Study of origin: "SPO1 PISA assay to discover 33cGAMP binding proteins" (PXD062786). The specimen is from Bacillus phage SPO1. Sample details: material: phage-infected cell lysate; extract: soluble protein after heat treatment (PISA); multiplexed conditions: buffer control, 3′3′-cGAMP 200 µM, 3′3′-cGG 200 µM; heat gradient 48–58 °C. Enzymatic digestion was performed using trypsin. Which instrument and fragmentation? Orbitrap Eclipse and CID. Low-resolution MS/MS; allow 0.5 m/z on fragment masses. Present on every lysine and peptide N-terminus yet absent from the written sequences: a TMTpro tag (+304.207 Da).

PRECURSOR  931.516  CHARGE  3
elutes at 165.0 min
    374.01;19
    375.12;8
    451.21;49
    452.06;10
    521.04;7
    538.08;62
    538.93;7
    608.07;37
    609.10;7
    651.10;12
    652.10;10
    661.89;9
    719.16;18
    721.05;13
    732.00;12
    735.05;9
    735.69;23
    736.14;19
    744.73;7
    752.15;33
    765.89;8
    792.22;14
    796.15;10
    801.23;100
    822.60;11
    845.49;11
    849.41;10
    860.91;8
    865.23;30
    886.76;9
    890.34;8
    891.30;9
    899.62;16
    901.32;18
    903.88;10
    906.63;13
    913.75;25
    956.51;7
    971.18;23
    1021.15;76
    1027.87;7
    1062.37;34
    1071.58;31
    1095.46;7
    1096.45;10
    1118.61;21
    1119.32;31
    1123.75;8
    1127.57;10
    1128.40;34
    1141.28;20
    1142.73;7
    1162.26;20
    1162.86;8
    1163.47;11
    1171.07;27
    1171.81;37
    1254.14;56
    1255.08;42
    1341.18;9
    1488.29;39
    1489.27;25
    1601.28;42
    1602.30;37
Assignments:
* 1021.15 = b17++
* 538.08 = y2
* 451.21 = y1
* 1171.81 = b20++
* 1128.40 = b19++
* 1062.37 = b18-H2O++
* 752.15 = y4
* 1071.58 = b18++
* 971.18 = b16++
* 901.32 = y14++
* 792.22 = y20+++
* 906.63 = b15++
* 651.10 = y3
* 452.06 = y1 isotope
* 796.15 = b5
* 849.41 = b14++
* 1095.46 = y7
* 538.93 = y2 isotope
* 521.04 = y2-NH3
Candidate: IAHGLPVGGDLEYADEVTLSK
Match probability: 0.99
Modifications: only the fixed ones | Elemental formula: C113[13C]14H204N26[15N]4O39 | Calculated monoisotopic mass: 2791.5253 Da | Share of listed intensity explained: 36% | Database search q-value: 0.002 | Measured neutral mass: 2791.526 Da | Order not shown by the fragments: A2-L5, P6-V7, G8-A14